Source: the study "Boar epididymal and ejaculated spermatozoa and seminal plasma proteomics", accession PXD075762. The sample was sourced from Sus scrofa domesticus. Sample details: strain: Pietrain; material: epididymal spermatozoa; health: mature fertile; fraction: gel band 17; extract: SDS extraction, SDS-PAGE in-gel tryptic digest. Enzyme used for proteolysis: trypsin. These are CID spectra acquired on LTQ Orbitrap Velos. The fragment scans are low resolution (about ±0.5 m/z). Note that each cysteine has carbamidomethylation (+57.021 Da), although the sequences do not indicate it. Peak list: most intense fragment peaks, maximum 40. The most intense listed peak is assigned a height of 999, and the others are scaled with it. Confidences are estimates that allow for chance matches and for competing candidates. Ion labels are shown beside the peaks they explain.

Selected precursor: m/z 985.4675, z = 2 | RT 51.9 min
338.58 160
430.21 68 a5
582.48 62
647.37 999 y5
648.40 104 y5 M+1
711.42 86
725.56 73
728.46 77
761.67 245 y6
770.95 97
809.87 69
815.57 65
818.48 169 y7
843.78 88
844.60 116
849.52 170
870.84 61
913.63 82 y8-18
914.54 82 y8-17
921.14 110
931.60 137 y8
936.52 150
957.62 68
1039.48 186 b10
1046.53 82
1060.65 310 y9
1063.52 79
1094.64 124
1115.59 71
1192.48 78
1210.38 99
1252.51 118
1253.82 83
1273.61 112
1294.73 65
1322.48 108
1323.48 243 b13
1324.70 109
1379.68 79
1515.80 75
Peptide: IDSAATSTYELGNPPDYR
Probability correct: 90%
Modified residues: none | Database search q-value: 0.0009 | Protein match: Low molecular weight phosphotyrosine protein phosphatase (ACP1, A0A8D1TEC2) | Protein's organism: Sus scrofa